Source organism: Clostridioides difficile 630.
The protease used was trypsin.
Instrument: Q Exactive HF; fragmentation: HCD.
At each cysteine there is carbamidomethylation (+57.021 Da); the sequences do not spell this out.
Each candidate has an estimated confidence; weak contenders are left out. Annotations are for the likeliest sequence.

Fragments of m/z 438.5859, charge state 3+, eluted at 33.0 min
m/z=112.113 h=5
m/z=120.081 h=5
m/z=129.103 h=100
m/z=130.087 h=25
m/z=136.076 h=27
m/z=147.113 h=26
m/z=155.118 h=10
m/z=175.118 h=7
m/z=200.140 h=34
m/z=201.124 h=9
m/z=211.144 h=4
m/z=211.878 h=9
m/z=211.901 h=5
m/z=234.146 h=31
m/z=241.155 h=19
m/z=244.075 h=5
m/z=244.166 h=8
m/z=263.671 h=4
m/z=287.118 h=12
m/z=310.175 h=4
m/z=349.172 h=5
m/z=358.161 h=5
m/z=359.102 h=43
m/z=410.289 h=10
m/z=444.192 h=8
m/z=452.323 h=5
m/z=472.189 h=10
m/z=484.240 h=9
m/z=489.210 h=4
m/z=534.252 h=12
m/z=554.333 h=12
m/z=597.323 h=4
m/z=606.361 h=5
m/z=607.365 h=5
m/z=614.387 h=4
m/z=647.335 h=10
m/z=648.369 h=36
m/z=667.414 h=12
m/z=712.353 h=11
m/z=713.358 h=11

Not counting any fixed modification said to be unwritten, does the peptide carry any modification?
Yes, the following: deamidation on N10.

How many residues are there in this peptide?
12 residues.

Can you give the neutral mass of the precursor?
Multiplying (m/z − 1.00728) by 3 gives a neutral mass of 1312.736 Da.

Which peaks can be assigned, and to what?
y1 +K at 147.113 | y2 +S at 234.146 | y3 +N[Deamidated] at 349.172 | y5 +NA at 534.252 | y6 +L at 647.335 | b5 at 554.333 | b6 +I at 667.414 | y1-H2O at 129.103 | y1-NH3 at 130.087 | int. KPLI at 452.323

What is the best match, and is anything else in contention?
SQKPLILNAN[Deamidated]SK (95%) or SQKPLILN[Deamidated]ANSK (5%)
Too few site-determining ions to place the modification firmly.

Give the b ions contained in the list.
b5 and b6.

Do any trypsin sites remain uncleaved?
None present.